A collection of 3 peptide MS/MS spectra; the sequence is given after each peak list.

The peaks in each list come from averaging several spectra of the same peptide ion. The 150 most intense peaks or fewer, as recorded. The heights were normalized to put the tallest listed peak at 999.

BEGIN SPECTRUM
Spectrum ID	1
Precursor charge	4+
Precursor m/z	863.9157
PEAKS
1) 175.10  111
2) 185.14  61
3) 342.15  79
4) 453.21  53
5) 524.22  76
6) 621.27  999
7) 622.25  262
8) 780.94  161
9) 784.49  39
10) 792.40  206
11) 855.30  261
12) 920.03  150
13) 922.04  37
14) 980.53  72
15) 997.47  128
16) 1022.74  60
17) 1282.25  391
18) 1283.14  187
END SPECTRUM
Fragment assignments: [(175.10, "y1"), (453.21, "y3"), (524.22, "y4"), (621.27, "y5"), (342.15, "b3"), (997.47, "b8"), (780.94, "b13^2+"), (920.03, "b15^2+"), (1282.25, "b21^2+"), (855.30, "b21^3+"), (980.53, "b8-NH3"), (622.25, "y5 isotope")]
Peptide: ILDFFSHHPESLHMFSFLFDDVGIPADYR
ID confidence: 0.90
Bonds covered: 9 of 28
Source protein: Catalase isozyme 2 (CAT2, P12365)

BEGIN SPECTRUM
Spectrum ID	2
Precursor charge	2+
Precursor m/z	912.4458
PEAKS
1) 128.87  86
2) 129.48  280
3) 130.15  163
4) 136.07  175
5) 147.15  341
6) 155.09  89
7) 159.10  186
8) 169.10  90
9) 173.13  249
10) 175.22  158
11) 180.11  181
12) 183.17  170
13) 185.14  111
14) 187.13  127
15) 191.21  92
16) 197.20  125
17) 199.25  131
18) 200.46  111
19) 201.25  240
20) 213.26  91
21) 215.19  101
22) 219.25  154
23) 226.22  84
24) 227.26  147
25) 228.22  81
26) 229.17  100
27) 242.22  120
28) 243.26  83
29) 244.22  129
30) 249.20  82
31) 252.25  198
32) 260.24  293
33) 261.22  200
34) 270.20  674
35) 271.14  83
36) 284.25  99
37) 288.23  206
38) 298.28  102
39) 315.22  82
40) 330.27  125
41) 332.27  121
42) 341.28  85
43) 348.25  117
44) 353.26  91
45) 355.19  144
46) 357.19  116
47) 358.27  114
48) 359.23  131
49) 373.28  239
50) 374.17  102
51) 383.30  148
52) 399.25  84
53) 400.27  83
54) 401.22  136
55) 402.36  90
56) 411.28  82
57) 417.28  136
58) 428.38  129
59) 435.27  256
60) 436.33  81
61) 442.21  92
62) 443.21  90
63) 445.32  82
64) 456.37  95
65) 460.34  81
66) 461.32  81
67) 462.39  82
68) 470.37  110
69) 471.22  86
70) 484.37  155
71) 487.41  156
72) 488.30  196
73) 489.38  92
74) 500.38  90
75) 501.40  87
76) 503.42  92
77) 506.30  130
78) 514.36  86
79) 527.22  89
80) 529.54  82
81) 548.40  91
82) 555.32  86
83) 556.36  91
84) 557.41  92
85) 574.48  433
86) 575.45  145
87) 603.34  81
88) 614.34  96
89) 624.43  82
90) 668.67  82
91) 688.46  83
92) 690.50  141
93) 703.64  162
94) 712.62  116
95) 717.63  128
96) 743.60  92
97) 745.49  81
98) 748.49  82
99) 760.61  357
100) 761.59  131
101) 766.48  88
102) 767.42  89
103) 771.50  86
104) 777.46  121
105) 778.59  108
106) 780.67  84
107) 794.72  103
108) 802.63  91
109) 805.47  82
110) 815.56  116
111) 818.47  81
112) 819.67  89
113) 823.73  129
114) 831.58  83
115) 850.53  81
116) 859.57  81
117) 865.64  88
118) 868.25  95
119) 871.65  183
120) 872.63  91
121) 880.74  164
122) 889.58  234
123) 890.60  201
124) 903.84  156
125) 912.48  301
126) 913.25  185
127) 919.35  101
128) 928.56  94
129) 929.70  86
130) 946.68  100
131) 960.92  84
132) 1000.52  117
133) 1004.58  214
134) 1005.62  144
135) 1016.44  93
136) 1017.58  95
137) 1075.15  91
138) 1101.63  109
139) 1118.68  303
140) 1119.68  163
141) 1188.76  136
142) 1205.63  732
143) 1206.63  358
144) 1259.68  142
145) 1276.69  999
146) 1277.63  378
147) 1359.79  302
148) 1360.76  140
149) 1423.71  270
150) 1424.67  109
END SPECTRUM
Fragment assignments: [(147.15, "y1"), (487.41, "y4"), (574.48, "y5"), (760.61, "y6"), (889.58, "y7"), (1004.58, "y8"), (1118.68, "y9"), (1205.63, "y10"), (1276.69, "y11"), (1423.71, "y12"), (201.25, "b2"), (288.23, "b3"), (401.22, "b4"), (548.40, "b5"), (130.15, "y1-NH3"), (242.22, "y2-H2O"), (470.37, "y4-NH3"), (557.41, "y5-NH3"), (1101.63, "y9-NH3"), (1259.68, "y11-NH3"), (183.17, "b2-H2O"), (270.20, "b3-H2O"), (383.30, "b4-H2O"), (688.46, "b7-H2O"), (173.13, "a2"), (260.24, "y2 or a3"), (373.28, "y3 or a4"), (159.10, "imm. W"), (575.45, "y5 isotope"), (761.59, "y6 isotope"), (1005.62, "y8 isotope"), (1119.68, "y9 isotope"), (1206.63, "y10 isotope"), (1277.63, "y11 isotope"), (1424.67, "y12 isotope")]
Peptide: ISSLM[Oxidation]ASNDEWSNLLK
ID confidence: 0.99
Bonds covered: 12 of 15

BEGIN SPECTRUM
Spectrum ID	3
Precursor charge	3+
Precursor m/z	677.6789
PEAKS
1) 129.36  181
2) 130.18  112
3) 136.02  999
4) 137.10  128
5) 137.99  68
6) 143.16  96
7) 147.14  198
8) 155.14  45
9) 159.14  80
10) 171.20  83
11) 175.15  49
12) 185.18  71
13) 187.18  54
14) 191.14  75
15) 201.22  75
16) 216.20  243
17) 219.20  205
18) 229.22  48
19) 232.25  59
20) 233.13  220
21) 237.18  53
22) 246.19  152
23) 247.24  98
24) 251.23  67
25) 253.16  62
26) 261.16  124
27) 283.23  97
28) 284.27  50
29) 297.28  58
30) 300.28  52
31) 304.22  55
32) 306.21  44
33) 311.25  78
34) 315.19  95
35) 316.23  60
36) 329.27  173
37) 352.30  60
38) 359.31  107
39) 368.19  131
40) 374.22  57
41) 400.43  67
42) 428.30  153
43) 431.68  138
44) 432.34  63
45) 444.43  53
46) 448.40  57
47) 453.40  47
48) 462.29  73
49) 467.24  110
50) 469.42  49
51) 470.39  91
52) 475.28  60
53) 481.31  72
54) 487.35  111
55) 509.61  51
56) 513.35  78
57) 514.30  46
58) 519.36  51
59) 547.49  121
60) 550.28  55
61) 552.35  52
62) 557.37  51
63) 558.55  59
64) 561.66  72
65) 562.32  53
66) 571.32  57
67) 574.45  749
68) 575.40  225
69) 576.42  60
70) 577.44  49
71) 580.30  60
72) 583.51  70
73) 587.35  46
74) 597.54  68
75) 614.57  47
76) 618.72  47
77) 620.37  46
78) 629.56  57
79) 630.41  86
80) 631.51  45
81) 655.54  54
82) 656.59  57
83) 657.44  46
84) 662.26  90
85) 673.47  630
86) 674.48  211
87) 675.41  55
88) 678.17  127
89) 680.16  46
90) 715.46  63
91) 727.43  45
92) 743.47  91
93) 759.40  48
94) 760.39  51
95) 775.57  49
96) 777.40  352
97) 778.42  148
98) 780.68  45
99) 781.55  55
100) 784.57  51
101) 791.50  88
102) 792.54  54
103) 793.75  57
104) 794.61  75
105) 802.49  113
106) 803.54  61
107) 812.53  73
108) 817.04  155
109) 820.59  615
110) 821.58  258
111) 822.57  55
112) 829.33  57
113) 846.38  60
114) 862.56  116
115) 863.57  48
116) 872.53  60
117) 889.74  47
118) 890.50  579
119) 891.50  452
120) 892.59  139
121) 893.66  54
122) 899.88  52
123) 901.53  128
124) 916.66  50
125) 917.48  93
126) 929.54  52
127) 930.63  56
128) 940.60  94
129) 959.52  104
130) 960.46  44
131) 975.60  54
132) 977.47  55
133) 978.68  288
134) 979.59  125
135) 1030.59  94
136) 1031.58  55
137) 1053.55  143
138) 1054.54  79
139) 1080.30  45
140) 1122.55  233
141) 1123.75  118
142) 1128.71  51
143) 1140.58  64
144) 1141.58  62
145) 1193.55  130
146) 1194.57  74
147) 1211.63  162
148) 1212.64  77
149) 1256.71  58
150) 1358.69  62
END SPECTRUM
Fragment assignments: [(147.14, "y1"), (246.19, "y2"), (359.31, "y3"), (487.35, "y4"), (574.45, "y5"), (673.47, "y6"), (820.59, "y7"), (978.68, "y9"), (311.25, "b2"), (547.49, "b4"), (662.26, "b5"), (777.40, "b6"), (890.50, "b7"), (1053.55, "b8"), (1140.58, "b9"), (1211.63, "b10"), (1358.69, "b11"), (229.22, "y2-NH3"), (469.42, "y4-H2O"), (470.39, "y4-NH3"), (557.37, "y5-NH3"), (655.54, "y6-H2O"), (759.40, "b6-H2O"), (1122.55, "b9-H2O"), (1193.55, "b10-H2O"), (283.23, "a2"), (802.49, "y14-H2O^2+ or y7-H2O"), (136.02, "imm. Y"), (575.40, "y5 isotope"), (674.48, "y6 isotope"), (778.42, "b6 isotope"), (821.58, "y7 isotope"), (979.59, "y9 isotope"), (1054.54, "b8 isotope"), (1194.57, "b10-H2O isotope"), (1212.64, "b10 isotope")]
Peptide: FYVHDDIYSAFVSQIVK
ID confidence: 0.99
Bonds covered: 14 of 16

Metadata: Material from Zea mays was analysed. How were the ions fragmented? By HCD. The fragment scans are low resolution (about ±0.5 m/z).